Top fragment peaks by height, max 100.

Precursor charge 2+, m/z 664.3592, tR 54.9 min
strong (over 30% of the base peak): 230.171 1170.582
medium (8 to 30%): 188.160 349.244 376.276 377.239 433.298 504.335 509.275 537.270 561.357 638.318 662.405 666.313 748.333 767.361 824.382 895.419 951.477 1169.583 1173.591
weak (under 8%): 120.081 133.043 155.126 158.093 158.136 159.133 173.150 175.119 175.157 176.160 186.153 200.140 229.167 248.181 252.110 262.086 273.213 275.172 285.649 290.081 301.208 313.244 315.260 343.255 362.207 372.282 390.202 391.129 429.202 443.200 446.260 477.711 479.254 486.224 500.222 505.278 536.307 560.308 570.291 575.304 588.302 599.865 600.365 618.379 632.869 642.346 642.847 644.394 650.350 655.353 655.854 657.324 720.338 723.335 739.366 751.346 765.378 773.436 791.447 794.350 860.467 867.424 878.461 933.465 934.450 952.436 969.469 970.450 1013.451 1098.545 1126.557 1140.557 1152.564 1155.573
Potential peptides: {"[TMT6plex]-FC[Carbamidomethyl]ETGAGK[TMT6plex]": 0.99}
Mods: a TMT 6/10/11-plex tag on the N-terminus, carbamidomethylation on C2 and a TMT 6/10/11-plex tag on K8
Formula: C52[13C]8H96N12[15N]2O17S
Monoisotopic mass: 1326.7008 Da
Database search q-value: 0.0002
Protein's organism: Mus musculus
Cleavage: one end was not made by the enzyme
Residues the ladder does not order: none
Marked peaks: 376.276 y1; 433.298 y2; 504.335 y3; 561.357 y4; 662.405 y5; 791.447 y6; 951.477 y7; 377.239 b1; 537.270 b2; 666.313 b3; 767.361 b4; 824.382 b5; 895.419 b6; 952.436 b7; 644.394 y5-H2O; 773.436 y6-H2O; 933.465 y7-H2O; 934.450 y7-NH3; 349.244 a1; 509.275 a2; 638.318 a3; 739.366 a4; 867.424 a6; 655.353 precursor-H2O++; 391.129 C[Carbamidomethyl]ET internal; 120.081 imm F; 133.043 imm C(cam); 230.171 tag ion; 655.854 precursor-H2O++ M+1

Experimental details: Taxon: Mus musculus. Sample conditions: material: spinal cord, Triton X-100 insoluble fraction; extract: 0.5% Triton X-100 insoluble fraction. The protease used was trypsin. The peptides were measured on Orbitrap Fusion Lumos.